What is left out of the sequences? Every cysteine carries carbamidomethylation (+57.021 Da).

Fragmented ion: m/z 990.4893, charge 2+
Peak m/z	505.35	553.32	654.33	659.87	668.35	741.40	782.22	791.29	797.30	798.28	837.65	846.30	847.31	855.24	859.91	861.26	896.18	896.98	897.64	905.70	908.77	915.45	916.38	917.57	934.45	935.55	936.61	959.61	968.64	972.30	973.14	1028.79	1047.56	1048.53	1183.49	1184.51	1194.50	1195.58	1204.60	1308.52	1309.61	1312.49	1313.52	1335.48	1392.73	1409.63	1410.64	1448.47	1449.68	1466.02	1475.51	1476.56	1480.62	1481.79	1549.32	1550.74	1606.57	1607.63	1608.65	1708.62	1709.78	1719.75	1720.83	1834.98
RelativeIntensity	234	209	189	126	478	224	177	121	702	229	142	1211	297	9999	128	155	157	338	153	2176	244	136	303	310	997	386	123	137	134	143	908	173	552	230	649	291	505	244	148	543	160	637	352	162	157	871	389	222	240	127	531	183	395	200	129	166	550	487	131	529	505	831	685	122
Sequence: GITPMATNFLHEYMINK
Confidence: 99%
Modifications: none; Formula: C89H138N22O25S2; Error: -0.2 ppm; Matched intensity: 81%; Cleavages seen: 13 of 16; Order taken from the database: G1-I2, P4-M5, N16-K17
Peak labels: 505.35 (y4) | 553.32 (b6-H2O) | 668.35 (y5) | 797.30 (y6) | 798.28 (y6 13C) | 846.30 (y14-H2O++ or y14-NH3++) | 855.24 (y14++) | 905.70 (y15++) | 934.45 (y7) | 935.55 (y7 13C) | 1047.56 (y8) | 1048.53 (y8 13C) | 1183.49 (b11) | 1184.51 (b11 13C) | 1194.50 (y9) | 1195.58 (y9 13C) | 1308.52 (y10) | 1309.61 (y10 13C) | 1312.49 (b12) | 1313.52 (b12 13C) | 1409.63 (y11) | 1410.64 (y11 13C) | 1475.51 (b13) | 1476.56 (b13 13C) | 1480.62 (y12) | 1481.79 (y12 13C) | 1606.57 (b14) | 1607.63 (b14 13C) | 1708.62 (y14) | 1709.78 (y14 13C) | 1719.75 (b15) | 1720.83 (b15 13C)

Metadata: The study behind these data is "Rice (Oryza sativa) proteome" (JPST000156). Sample: Oryza sativa. Recorded for this sample: material: undifferentiated cultured cells; extract: tryptic digest. The protease used was trypsin. Note that the instrument was LTQ Orbitrap. Fragments were measured at unit resolution, so match them within 0.5 m/z.